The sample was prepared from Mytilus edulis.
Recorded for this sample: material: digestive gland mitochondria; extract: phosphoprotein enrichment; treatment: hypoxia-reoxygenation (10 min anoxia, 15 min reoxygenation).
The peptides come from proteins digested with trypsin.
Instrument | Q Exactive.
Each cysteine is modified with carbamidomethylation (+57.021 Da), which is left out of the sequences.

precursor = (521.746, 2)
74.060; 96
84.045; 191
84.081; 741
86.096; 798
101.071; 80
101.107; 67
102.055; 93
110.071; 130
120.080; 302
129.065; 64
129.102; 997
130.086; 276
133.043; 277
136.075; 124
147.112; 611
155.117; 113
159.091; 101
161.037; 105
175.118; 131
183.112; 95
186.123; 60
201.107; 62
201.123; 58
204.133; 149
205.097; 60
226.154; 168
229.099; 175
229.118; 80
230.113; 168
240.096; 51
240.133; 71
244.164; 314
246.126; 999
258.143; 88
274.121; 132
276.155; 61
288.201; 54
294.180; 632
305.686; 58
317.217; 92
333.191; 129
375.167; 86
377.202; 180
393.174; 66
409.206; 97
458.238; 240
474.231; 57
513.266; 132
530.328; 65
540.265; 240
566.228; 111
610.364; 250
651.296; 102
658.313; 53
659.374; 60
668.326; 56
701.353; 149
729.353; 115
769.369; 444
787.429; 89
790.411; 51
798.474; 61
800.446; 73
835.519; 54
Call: CLTQYTEK
Match confidence: 99%
PTMs: only the fixed ones; Elemental formula: C44H71N11O16S; Backbone bonds with an ion: 6 of 7; Source protein: E1.1.1.40 (MEDL_27421, A0A8S3S2Q4); Protein positions: 67-74; Observed mass: 1041.477 Da; Order not fixed by the main ion series: C1-L2
Identified fragments: {"74.060": "immonium T", "84.045": "immonium E-H2O", "84.081": "immonium K-NH3", "86.096": "immonium L/I", "101.071": "immonium Q", "101.107": "immonium K", "102.055": "immonium E", "129.102": "y1-H2O", "130.086": "y1-NH3", "133.043": "a1", "136.075": "immonium Y", "147.112": "y1", "246.126": "a2", "258.143": "y2-H2O", "274.121": "b2", "276.155": "y2", "375.167": "b3", "377.202": "y3", "393.174": "int TQY", "540.265": "y4", "651.296": "y5-NH3", "668.326": "y5", "769.369": "y6"}
Further peaks fit a co-eluting peptide: RDTTPSAPKPQIPR [z=3] - y1 175.118, b4 474.231, y5 610.364, b6 658.313, b7 729.353